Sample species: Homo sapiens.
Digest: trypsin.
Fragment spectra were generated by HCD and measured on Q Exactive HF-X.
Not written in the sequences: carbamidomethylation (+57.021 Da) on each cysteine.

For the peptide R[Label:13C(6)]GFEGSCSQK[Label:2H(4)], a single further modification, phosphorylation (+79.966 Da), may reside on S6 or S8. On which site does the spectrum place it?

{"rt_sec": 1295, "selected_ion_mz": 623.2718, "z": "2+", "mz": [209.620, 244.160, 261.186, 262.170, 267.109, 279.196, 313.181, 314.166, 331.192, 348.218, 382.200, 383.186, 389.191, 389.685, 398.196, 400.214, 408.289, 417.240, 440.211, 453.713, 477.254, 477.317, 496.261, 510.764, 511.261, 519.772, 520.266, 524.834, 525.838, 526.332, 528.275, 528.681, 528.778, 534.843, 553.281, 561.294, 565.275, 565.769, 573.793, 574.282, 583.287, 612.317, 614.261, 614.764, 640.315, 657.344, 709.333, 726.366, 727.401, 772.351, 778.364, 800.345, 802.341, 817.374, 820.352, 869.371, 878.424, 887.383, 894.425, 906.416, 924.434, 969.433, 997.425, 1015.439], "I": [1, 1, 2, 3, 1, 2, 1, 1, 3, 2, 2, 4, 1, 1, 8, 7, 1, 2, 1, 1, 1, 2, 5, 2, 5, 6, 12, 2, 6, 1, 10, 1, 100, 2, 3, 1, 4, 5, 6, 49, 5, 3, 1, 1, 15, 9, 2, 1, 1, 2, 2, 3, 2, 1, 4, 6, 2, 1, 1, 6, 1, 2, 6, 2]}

The modification lies on S8, hence R[Label:13C(6)]GFEGSCS[Phospho]QK[Label:2H(4)]. The observation of b(6) at 640.315 and b(7) at 800.345 is consistent with S8 and inconsistent with S6.

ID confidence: 99%
Fragment assignments: p-98(2+) (574.282); b(6) (640.315); b(8)-98 (869.371); b(9)-98 (997.425); b(4) (496.261); y(2)-17 (262.170); b(7) (800.345); a(6) (612.317); b(5) (553.281); a(7) (772.351); y(2)-18 (261.186); y(2) (279.196); y(3)-98 (348.218); p-18(2+) 13C (614.764); p-18(2+) (614.261)